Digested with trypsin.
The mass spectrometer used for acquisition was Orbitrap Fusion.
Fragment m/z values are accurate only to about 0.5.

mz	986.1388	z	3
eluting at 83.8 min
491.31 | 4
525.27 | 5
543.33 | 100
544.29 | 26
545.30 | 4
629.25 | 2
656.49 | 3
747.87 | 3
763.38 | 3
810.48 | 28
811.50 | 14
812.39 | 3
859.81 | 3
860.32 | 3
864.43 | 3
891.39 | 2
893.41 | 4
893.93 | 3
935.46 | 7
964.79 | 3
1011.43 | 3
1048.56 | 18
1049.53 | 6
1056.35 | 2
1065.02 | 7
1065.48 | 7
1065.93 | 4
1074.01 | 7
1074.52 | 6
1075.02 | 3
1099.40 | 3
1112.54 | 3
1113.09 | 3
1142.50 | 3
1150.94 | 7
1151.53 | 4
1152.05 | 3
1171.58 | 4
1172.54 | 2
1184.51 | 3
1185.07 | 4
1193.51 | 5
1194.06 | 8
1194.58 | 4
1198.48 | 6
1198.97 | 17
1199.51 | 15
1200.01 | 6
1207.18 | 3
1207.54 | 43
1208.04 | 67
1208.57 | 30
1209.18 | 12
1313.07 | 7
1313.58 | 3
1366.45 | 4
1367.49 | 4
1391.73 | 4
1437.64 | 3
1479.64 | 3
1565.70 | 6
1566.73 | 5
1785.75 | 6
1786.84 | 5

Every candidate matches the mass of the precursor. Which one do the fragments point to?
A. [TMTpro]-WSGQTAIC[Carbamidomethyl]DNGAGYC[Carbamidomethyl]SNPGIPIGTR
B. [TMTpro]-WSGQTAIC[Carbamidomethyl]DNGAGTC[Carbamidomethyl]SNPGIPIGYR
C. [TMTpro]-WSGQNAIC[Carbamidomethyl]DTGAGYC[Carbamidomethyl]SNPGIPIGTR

A
Compare the matched b and y ions: 15 for A, 11 for B and 11 for C.

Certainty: 0.99
Fragment assignments:
| m/z | ion |
|---|---|
| 543.33 | y5 |
| 656.49 | y6 |
| 810.48 | y8 |
| 1171.58 | y11 |
| 491.31 | b1 |
| 763.38 | b4 |
| 864.43 | b5 |
| 935.46 | b6 |
| 1048.56 | b7 |
| 1437.64 | b10 |
| 1565.70 | b12 |
| 1785.75 | b14 |
| 893.41 | b14 2+ |
| 1074.01 | b17 2+ |
| 1150.94 | b19 2+ |
| 1208.04 | b20 2+ |
| 525.27 | y5-H2O |
| 1065.02 | b17-H2O 2+ |
| 1198.48 | b20-H2O 2+ |
| 1199.51 | b20-NH3 2+ |
| 544.29 | y5 M+1 |
| 811.50 | y8 M+1 |
| 1049.53 | b7 M+1 |
| 1172.54 | y11 M+1 |
| 1566.73 | b12 M+1 |
| 1786.84 | b14 M+1 |